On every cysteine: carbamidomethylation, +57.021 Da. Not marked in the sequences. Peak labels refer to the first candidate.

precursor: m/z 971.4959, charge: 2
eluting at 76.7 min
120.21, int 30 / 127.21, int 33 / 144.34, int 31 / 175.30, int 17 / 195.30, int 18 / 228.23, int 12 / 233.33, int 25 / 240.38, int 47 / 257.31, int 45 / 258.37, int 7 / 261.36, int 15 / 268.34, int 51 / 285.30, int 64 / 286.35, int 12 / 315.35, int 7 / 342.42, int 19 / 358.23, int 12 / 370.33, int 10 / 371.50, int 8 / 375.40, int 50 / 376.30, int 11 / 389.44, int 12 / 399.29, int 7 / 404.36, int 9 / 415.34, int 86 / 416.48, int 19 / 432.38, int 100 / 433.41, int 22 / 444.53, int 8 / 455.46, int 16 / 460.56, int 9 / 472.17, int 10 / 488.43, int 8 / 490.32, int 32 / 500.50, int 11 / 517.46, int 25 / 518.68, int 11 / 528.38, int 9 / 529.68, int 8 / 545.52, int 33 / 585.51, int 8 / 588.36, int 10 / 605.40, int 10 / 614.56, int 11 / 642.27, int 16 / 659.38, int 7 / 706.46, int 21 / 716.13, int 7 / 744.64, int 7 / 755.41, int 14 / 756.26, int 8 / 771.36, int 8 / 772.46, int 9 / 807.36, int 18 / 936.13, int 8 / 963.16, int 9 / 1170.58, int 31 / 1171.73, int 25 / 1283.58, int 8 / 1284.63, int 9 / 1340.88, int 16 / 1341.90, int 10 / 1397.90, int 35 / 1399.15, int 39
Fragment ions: 175.30: y1 | 375.40: y3 | 490.32: y4 | 605.40: y5 | 706.46: y6 | 807.36: y7 | 1170.58: y10 | 1283.58: y11 | 1340.88: y12 | 1397.90: y13 | 285.30: b2 | 432.38: b3 | 545.52: b4 | 659.38: b6 | 772.46: b7 | 358.23: y3-NH3 | 588.36: y5-NH3 | 268.34: b2-NH3 | 415.34: b3-NH3 | 528.38: b4-NH3 | 585.51: b5-NH3 | 755.41: b7-NH3 | 144.34: a1 | 257.31: a2 | 404.36: a3 | 517.46: a4 | 744.64: a7 | 642.27: b6-NH3 or y11 2+ | 120.21: imm. F | 376.30: y3 isotope | 416.48: b3-NH3 isotope | 433.41: b3 isotope | 756.26: b7-NH3 isotope | 1171.73: y10 isotope | 1341.90: y12 isotope
Candidates:
* K[Carbamyl]LFIGGLSFETTDDSLR [fairly confident, 85%]
Elemental formula: C86H136N22O29
Matched intensity: 69%
Observed mass: 1940.977 Da
Order not shown by the fragments: K1-L2, S8-E10, S15-L16

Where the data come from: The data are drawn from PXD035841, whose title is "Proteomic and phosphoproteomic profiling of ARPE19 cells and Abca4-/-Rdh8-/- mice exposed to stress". Species listed for the study: Homo sapiens and Mus musculus. Sample details: genotype: Abca4-/-Rdh8-/- double knockout; material: retina. Proteins were proteolysed with trypsin. Acquisition details: instrument Orbitrap Fusion Lumos, fragmentation HCD. Expect fragment mass errors of up to 0.5 m/z.